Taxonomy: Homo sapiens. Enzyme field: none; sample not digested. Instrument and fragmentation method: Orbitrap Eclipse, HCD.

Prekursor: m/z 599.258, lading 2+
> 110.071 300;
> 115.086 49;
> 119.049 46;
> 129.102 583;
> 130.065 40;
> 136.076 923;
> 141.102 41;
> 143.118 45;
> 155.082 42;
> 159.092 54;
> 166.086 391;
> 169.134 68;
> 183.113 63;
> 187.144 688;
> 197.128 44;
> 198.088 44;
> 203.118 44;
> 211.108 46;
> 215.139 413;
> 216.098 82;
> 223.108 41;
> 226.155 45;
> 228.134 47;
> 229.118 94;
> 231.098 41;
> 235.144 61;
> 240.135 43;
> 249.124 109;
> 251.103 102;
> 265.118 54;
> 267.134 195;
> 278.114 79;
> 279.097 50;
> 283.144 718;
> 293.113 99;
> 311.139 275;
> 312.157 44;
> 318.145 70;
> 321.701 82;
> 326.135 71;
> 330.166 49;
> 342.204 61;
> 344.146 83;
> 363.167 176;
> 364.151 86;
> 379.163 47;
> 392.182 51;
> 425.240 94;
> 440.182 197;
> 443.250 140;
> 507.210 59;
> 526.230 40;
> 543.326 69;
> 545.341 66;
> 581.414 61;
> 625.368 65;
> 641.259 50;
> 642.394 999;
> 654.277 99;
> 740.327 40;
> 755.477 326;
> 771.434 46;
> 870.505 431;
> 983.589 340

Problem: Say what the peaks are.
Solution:
  166.086 y1 +F
  267.134 y2 +T
  311.139 b2 +FY
  440.182 b3 +E
  654.277 b5 +VD
  249.124 y2-18
  363.167 y3-18
  364.151 y3-17
  526.230 y4-18
  641.259 y5-18
  740.327 y6-18
  283.144 a2
  326.135 EVD-18 internal
  344.146 EVD internal
  379.163 YNT internal
  392.182 YEV internal
  507.210 YEVD internal
  136.076 Y immonium

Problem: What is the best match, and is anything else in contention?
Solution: FYEVDYNTF (prob. 0.99)

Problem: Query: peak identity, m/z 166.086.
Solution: It is y1 at m/z 166.086: the last residue (F), charge 1+.

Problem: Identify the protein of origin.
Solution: G protein-activated inward rectifier potassium channel 4 (KCNJ5, P48544), residues 343 to 351.